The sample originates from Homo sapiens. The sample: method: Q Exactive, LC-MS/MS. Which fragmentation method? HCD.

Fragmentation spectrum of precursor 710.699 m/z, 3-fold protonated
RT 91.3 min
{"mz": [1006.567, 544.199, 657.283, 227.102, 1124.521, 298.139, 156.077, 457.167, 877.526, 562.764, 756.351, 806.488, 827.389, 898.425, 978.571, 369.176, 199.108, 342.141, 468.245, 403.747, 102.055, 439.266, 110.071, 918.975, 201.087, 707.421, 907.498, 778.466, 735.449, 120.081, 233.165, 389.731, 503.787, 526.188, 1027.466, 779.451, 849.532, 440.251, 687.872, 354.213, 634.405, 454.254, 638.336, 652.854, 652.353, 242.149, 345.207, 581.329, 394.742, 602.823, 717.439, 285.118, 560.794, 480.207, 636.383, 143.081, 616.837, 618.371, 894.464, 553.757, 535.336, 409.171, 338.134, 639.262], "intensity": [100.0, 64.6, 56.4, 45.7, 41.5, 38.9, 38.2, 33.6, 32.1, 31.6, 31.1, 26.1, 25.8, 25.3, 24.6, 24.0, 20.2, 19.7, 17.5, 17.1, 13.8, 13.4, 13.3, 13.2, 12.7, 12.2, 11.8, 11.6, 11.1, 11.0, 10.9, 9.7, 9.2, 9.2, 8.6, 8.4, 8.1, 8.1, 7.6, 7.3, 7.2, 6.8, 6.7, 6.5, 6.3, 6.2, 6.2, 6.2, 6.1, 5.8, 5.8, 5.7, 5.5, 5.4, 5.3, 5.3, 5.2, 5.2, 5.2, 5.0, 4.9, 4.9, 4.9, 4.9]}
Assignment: VPRLPATAAEPEAAVISN(deam)GEH
Assignment confidence: confident
PTMs: deamidation on N18
Elemental formula: C92H148N26O32
Share of listed intensity explained: 84%
Protein's organism: Homo sapiens
Order not fixed by the main ion series: V1-A6
Labelled peaks:
- 102.055: imm E
- 110.071: imm H
- 143.081: internal-AA
- 156.077: y1
- 199.108: internal-EP-CO
- 201.087: internal-AE
- 227.102: internal-EP
- 242.149: internal-AAV
- 285.118: y2
- 298.139: internal-AEP
- 342.141: y3
- 369.176: internal-AAEP
- 394.742: b8-H2O²⁺
- 403.747: b8²⁺
- 439.266: b9²⁺
- 457.167: y4
- 468.245: internal-PEAAV
- 503.787: b10²⁺
- 526.188: y5-H2O
- 535.336: internal-PRLPA
- 544.199: y5
- 553.757: y11-H2O²⁺
- 562.764: y11²⁺
- 581.329: internal-PEAAVI
- 616.837: b12²⁺
- 634.405: b6
- 636.383: internal-PRLPAT
- 652.353: b13²⁺
- 652.854: b13²⁺ iso1
- 657.283: y6
- 687.872: b14²⁺
- 717.439: b7-H2O
- 735.449: b7
- 756.351: y7
- 806.488: b8
- 827.389: y8
- 849.532: a9
- 877.526: b9
- 898.425: y9
- 978.571: a10
- 1006.567: b10
- 1027.466: y10
- 1124.521: y11